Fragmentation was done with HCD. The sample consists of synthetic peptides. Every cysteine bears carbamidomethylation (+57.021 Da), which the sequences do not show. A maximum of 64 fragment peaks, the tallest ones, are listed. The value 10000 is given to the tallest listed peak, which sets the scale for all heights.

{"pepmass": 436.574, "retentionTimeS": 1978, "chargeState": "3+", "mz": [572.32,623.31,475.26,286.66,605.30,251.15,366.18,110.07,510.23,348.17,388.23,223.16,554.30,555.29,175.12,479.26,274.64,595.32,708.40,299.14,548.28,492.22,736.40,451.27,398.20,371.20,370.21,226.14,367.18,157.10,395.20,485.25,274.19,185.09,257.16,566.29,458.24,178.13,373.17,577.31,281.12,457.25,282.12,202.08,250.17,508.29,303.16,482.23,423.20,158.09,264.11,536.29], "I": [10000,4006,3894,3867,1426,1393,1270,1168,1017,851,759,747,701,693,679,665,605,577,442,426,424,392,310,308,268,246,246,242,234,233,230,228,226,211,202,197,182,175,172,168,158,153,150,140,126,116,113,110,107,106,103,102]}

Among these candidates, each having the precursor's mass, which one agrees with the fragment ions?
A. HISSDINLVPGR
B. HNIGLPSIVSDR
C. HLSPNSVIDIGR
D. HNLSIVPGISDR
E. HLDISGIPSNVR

E
Matched b and y ions by option: 2 for A, 1 for B, 2 for C, 1 for D and 12 for E.

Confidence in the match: 0.99
Annotated peaks: 175.12 -> y1, 274.19 -> y2, 388.23 -> y3, 475.26 -> y4, 572.32 -> y5, 286.66 -> y5 2+, 251.15 -> b2, 366.18 -> b3, 479.26 -> b4, 566.29 -> b5, 623.31 -> b6, 736.40 -> b7, 158.09 -> y1-NH3, 257.16 -> y2-NH3, 371.20 -> y3-NH3, 457.25 -> y4-H2O, 458.24 -> y4-NH3, 554.30 -> y5-H2O, 555.29 -> y5-NH3, 577.31 -> y11-NH3 2+, 348.17 -> b3-H2O, 548.28 -> b5-H2O, 274.64 -> b5-H2O 2+, 605.30 -> b6-H2O, 303.16 -> b6-H2O 2+, 223.16 -> a2, 451.27 -> a4, 595.32 -> a6, 708.40 -> a7, 157.10 -> internal PS-CO, 185.09 -> internal PS, 202.08 -> internal SN, 281.12 -> internal PSN-H2O, 299.14 -> internal PSN, 373.17 -> internal DISG, 398.20 -> internal PSNV, 110.07 -> H immonium